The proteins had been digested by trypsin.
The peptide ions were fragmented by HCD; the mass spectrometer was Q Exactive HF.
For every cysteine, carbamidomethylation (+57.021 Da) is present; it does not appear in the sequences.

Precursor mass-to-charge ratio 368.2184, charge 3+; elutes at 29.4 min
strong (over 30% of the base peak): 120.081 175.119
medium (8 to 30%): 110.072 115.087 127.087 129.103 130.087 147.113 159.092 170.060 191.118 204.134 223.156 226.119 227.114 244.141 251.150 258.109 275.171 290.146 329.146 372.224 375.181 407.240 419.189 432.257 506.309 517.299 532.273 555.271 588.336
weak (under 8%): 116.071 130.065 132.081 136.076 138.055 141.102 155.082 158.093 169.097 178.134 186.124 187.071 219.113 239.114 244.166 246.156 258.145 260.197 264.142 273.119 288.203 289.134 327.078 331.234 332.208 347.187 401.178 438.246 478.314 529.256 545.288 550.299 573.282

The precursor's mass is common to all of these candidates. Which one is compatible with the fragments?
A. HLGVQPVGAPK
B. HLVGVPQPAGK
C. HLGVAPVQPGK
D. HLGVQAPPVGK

Best fit: B
Number of matched b and y ions: 5 for A, 7 for B, 4 for C and 4 for D.

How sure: 0.99
Marked peaks:
110.072 H immonium
129.103 y1-18
130.087 y1-17
147.113 y1
186.124 y2-18
204.134 y2
223.156 a2
226.119 internal PAG
251.150 b2
258.145 y3-17
275.171 y3
332.208 b3-18
372.224 y4
407.240 b4
478.314 a5
506.309 b5
Apparently also in the isolation window: SRMPTLEDR (3+), giving y1 175.119, b2 244.141, y2 290.146, b3 375.181, y3 419.189, y4 532.273, b5 573.282